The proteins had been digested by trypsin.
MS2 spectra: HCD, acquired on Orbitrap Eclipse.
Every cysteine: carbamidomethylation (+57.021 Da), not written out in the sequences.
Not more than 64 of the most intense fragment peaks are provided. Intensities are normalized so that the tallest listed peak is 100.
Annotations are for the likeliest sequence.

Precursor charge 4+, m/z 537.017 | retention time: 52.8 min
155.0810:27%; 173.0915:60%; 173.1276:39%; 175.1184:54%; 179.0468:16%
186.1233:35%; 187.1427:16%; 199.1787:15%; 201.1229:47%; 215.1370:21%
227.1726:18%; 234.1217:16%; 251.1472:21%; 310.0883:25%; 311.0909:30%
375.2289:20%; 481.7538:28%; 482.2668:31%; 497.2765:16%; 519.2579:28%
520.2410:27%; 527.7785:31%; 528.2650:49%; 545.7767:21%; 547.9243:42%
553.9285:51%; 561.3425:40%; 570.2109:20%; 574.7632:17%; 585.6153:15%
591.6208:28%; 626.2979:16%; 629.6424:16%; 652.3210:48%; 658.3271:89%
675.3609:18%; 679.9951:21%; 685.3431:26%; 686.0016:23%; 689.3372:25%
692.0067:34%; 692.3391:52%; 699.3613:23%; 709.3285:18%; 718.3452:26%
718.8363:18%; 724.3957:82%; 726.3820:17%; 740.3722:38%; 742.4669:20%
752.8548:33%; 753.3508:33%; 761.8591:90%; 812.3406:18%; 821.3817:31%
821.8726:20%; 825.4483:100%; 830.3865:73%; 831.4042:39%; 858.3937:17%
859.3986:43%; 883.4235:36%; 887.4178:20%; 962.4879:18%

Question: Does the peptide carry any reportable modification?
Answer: Nope.

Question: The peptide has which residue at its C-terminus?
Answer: R, arginine.

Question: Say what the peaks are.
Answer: {"175.12": "y1", "375.23": "y3", "561.34": "y5", "724.40": "y6", "825.45": "y7", "962.49": "y8", "481.75": "y8++", "545.78": "y9++", "718.35": "y12++", "761.86": "y13++", "830.39": "y14++", "553.93": "y14+++", "591.62": "y15+++", "658.33": "y17+++", "692.01": "y18+++", "519.26": "y18++++", "173.09": "b2", "709.33": "y12-H2O++", "752.85": "y13-H2O++", "753.35": "y13-NH3++", "821.38": "y14-H2O++", "821.87": "y14-NH3++", "155.08": "b2-H2O", "173.13": "internal SL-CO", "199.18": "internal LL-CO", "201.12": "internal SL", "227.17": "internal LL", "251.15": "internal LH", "692.34": "y18+++ isotope"}

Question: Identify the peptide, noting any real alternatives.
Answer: ATSLLHSTEDQHTYSVTVR
Estimated confidence: 0.99
Could also be: n/a